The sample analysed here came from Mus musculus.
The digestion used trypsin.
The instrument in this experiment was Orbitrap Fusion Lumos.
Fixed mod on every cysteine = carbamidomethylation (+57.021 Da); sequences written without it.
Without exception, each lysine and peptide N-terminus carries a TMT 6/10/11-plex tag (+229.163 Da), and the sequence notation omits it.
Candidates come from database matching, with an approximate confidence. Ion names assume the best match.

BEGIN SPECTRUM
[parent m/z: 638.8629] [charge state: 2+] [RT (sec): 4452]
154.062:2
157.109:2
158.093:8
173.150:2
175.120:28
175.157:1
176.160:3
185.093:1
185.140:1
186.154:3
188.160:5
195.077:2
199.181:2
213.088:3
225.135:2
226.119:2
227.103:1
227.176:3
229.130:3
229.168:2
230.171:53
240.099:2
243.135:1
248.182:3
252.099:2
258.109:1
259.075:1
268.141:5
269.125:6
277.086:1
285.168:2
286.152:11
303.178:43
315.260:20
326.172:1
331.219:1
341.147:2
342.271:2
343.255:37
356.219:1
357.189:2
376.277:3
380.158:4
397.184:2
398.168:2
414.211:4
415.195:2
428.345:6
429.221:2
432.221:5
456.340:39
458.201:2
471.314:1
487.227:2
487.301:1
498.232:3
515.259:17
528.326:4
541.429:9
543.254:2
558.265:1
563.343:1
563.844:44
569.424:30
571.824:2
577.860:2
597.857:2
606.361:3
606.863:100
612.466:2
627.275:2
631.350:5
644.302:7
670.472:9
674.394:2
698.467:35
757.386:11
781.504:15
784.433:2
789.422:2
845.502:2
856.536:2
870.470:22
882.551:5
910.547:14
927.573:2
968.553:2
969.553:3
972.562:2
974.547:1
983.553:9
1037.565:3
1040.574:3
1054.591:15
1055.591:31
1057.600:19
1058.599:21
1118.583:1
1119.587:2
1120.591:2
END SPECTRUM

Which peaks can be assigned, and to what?
175.12  y1 +R
303.18  y2 +Q
432.22  y3 +E
343.26  b1 +L
456.34  b2 +L
569.42  b3 +I
698.47  b4 +E
845.50  b5 +M[Oxidation]
974.55  b6 +E
157.11  y1-H2O
158.09  y1-NH3
285.17  y2-H2O
286.15  y2-NH3
414.21  y3-H2O
415.20  y3-NH3
515.26  y4-CH4SO
644.30  y5-CH4SO
757.39  y6-CH4SO
870.47  y7-CH4SO
781.50  b5-CH4SO
910.55  b6-CH4SO
315.26  a1
428.35  a2
541.43  a3
670.47  a4
606.86  parent-CH4SO++
356.22  LIE internal
230.17  intact tag

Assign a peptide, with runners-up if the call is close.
{"LLIEM[Oxidation]EQR": 0.99}

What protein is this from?
Creatine kinase B-type (Ckb, Q04447), residues 359 to 366.

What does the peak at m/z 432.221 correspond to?
The m/z 432.221 peak is y3, meaning the last 3 residues (EQR), charge 1+.

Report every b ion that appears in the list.
b1, b2, b3, b4, b5 and b6.